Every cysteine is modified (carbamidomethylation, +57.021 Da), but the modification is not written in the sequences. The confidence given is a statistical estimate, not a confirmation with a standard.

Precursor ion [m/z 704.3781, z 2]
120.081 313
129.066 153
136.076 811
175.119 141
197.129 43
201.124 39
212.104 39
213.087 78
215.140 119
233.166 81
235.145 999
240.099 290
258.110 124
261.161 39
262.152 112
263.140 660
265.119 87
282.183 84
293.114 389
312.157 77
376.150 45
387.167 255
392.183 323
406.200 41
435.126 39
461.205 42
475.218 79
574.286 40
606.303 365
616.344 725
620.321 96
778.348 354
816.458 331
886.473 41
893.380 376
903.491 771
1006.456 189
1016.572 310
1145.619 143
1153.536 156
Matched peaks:
m/z 136.076: imm Y
m/z 175.119: y1
m/z 201.124: internal IS
m/z 235.145: a2
m/z 262.152: y2
m/z 263.140: b2
m/z 265.119: internal YE-CO
m/z 293.114: internal YE
m/z 392.183: b3
m/z 406.200: internal YEI
m/z 574.286: b5-H2O
m/z 616.344: y6
m/z 816.458: y8
m/z 886.473: y9-NH3
m/z 903.491: y9
m/z 1016.572: y10
m/z 1145.619: y11
Likeliest peptide: VYEISLSPTGVSR [0.99]
Monoisotopic mass: 1406.7405 Da; Bond coverage: 7 of 12; Protein match: Alpha-ketoglutarate-dependent dioxygenase alkB homolog 3 (ALKBH3, Q96Q83); Protein positions: 77-89; Protein's organism: Homo sapiens; Precursor neutral mass: 1406.742 Da; Order taken from the database: V1-Y2, L6-S7, P8-V11

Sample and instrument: The sample under study is from Homo sapiens. Fragmentation mode: HCD.